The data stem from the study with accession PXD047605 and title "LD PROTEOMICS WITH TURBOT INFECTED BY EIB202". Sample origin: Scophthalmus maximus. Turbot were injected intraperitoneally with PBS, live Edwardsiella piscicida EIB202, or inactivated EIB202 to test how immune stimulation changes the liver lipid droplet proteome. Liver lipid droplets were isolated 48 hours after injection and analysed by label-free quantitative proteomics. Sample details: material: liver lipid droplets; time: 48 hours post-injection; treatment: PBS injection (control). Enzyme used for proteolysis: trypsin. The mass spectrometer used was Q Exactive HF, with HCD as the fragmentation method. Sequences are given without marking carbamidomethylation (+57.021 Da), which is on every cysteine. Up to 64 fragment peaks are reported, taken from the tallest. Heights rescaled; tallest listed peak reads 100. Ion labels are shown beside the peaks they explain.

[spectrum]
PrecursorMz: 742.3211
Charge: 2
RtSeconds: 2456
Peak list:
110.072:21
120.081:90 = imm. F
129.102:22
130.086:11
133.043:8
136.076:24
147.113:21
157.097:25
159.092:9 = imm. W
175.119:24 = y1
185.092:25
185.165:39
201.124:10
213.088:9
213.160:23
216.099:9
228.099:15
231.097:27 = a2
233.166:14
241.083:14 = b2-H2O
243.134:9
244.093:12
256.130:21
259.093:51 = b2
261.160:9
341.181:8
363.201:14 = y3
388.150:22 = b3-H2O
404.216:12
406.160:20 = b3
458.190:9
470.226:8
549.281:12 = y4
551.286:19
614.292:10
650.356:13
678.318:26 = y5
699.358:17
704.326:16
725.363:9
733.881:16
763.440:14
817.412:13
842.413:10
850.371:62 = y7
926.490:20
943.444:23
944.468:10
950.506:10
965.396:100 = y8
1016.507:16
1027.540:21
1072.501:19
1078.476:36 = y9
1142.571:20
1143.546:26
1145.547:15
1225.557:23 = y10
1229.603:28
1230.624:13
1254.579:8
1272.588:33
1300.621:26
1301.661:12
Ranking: {"EEFLDGDEWTSR": "99%"}
PTMs: none | Elemental formula: C64H90N16O25 | Calculated monoisotopic mass: 1482.6263 Da | Bond coverage: 8 of 11 | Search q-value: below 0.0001 | Measured neutral mass: 1482.628 Da | Order taken from the database: G6-D7, T10-S11
Another precursor seems to contribute: SPASDTYIVFGEAK [z=2] - y1 at 147.113, b2 at 185.092, b3 at 256.130, y4 at 404.216, b5 at 458.190, y5 at 551.286, y6 at 650.356, y7 at 763.440, y9 at 1027.540, y10 at 1142.571, y11 at 1229.603